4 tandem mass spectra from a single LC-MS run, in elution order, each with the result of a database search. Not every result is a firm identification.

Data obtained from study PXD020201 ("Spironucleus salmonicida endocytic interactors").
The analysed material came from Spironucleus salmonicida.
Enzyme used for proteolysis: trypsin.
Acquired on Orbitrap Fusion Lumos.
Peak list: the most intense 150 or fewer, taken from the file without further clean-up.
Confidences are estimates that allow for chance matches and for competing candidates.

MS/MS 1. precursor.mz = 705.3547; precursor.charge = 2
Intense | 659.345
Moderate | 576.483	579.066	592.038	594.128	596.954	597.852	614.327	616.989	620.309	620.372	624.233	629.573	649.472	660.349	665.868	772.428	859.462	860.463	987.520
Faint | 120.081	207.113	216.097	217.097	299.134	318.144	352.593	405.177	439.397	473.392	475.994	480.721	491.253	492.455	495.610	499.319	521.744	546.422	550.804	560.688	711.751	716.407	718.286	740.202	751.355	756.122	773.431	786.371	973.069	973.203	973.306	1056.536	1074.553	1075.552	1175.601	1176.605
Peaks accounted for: nothing assigned
Hits: no reliable match

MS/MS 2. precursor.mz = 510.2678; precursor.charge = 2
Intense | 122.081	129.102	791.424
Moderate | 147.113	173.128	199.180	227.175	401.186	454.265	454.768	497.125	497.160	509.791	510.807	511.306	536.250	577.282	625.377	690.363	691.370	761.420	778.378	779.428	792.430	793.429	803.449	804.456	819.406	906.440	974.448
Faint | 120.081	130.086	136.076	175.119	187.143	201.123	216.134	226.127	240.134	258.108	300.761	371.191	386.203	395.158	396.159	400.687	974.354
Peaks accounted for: y1 +K = 147.113, y5 = 577.282, y6 +I = 690.363, y7 +E = 819.406, y8 +S = 906.440, b2 +LS = 201.123, y1-18 = 129.102, y1-17 = 130.086, a2 = 173.128, y6 isotope = 691.370
Hits:
#1 LSEIEDSVK (90%)
Modifications: none; Share of listed intensity explained: 27%; Residues the ladder does not order: E5-V8

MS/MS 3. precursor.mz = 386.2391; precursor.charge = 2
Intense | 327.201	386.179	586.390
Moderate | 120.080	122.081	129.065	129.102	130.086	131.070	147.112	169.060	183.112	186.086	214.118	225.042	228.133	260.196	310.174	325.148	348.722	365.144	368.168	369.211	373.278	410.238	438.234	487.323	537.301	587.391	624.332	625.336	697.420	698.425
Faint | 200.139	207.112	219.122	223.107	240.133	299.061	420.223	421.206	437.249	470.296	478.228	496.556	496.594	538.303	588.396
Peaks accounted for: y1 +K = 147.112, y2 +I = 260.196, y3 +L = 373.278, y4 +N = 487.323, y5 +V = 586.390, b2 +GQ = 186.086, y1-18 = 129.102, y1-17 = 130.086, y4-17 = 470.296, y6-17 = 697.420, b2-17 = 169.060, internal-QV-28 = 200.139, internal-VN = 214.118, internal-QV = 228.133, internal-VNL = 327.201, y5 isotope = 587.391, y5 2nd isotope = 588.396, y6-17 isotope = 698.425
Hits:
#1 GQVNLIK (95%)
Modifications: none; Share of listed intensity explained: 57%; Residues the ladder does not order: G1-Q2

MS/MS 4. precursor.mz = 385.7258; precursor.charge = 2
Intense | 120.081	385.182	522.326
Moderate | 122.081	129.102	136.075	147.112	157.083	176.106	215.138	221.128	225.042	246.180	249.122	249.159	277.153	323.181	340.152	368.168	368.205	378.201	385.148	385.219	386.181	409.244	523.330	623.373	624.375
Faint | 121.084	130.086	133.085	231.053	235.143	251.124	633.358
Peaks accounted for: nothing assigned
Hits: none found